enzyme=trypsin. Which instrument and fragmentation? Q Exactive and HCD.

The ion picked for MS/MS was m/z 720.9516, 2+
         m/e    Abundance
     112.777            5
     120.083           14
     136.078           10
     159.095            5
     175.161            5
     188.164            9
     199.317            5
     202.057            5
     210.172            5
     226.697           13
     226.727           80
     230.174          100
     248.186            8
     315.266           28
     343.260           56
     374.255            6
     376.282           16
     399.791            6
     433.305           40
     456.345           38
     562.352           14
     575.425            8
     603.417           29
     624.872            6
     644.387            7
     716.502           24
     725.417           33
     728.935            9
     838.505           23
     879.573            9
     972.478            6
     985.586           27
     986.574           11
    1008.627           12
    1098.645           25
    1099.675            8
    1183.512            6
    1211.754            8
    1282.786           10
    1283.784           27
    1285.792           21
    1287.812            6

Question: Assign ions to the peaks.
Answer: y1 (376.282) | y2 (433.305) | y3 (562.352) | y4 (725.417) | y5 (838.505) | y6 (985.586) | y7 (1098.645) | b1 (343.260) | b2 (456.345) | b3 (603.417) | b4 (716.502) | b5 (879.573) | b6 (1008.627) | a1 (315.266) | a3 (575.425) | LFL internal (374.255) | imm. F (120.083) | imm. Y (136.078) | tag ion (230.174) | y6 13C (986.574)

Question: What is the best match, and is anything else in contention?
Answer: [TMT6plex]-LLFLYEGK[TMT6plex]
Assignment confidence: 0.99

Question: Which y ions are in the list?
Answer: y1, y2, y3, y4, y5, y6 and y7.